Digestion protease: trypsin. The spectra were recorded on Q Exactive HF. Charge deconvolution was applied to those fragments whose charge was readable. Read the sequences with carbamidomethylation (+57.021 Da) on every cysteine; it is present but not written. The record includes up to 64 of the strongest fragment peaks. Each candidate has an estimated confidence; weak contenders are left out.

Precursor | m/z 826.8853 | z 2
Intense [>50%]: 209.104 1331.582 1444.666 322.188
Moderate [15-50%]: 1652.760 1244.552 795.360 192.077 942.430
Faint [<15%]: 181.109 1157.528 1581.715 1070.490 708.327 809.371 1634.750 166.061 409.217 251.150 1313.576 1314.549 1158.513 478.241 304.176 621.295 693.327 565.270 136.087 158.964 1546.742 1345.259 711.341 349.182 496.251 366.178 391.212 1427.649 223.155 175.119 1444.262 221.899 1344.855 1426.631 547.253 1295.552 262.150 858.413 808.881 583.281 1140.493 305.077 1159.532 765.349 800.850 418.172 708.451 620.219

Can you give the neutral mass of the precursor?
Neutral mass = 2 × (m/z − 1.00728) = 1651.756 Da.

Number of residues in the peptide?
The peptide has 16 residues.

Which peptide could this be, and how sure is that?
AHLSSSQFSSGSQSSR (0.99)

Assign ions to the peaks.
175.119 [y1], 262.150 [y2], 349.182 [y3], 621.295 [y6], 708.327 [y7], 795.360 [y8], 942.430 [y9], 1070.490 [y10], 1157.528 [y11], 1244.552 [y12], 1331.582 [y13], 1444.666 [y14], 1581.715 [y15], 209.104 [b2], 322.188 [b3], 409.217 [b4], 496.251 [b5], 583.281 [b6], 711.341 [b7], 858.413 [b8], 1140.493 [y11-NH3], 1313.576 [y13-H2O], 1314.549 [y13-NH3], 1427.649 [y14-NH3], 304.176 [b3-H2O], 391.212 [b4-H2O], 478.241 [b5-H2O], 565.270 [b6-H2O], 693.327 [b7-H2O], 1158.513 [b12-H2O], 181.109 [a2], 1652.760 [parent], 223.155 [internal-HL-CO], 251.150 [internal-HL]